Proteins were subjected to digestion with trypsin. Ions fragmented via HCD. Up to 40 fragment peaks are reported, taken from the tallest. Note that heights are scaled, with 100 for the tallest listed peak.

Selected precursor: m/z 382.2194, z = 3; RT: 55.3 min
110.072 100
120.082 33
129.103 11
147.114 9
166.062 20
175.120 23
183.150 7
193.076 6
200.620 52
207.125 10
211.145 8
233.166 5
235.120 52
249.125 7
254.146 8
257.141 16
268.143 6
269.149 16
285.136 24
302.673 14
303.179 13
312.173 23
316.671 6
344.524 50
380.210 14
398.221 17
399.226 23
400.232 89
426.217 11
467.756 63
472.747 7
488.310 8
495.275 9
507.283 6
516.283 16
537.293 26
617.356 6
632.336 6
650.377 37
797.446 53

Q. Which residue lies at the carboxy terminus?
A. R = arginine.

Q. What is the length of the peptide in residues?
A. 9 residues in total.

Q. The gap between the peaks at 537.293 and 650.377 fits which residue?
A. The residue matching the gap of 113.084 is leucine or isoleucine (L/I), residue mass 113.084.

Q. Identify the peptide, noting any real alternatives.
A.
1. LPHFLHPQR: high, 99%

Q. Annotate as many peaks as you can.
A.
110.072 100 Imm-H
120.082 33 Imm-F
129.103 11 none
147.114 9 none
166.062 20 none
175.120 23 y1
183.150 7 a2
193.076 6 none
200.620 52 y3²⁺
207.125 10 int(PH-CO)
211.145 8 b2
233.166 5 none
235.120 52 int(PH)
249.125 7 none
254.146 8 none
257.141 16 int(HF-CO)
268.143 6 none
269.149 16 y4²⁺
285.136 24 int(HF)
302.673 14 none
303.179 13 y2
312.173 23 y7³⁺
316.671 6 none
344.524 50 y8³⁺
380.210 14 none
398.221 17 int(HFL)
399.226 23 y6²⁺
400.232 89 y3
426.217 11 none
467.756 63 y7²⁺
472.747 7 none
488.310 8 none
495.275 9 b4
507.283 6 none
516.283 16 y8²⁺
537.293 26 y4
617.356 6 none
632.336 6 int(PHFLH)
650.377 37 y5
797.446 53 y6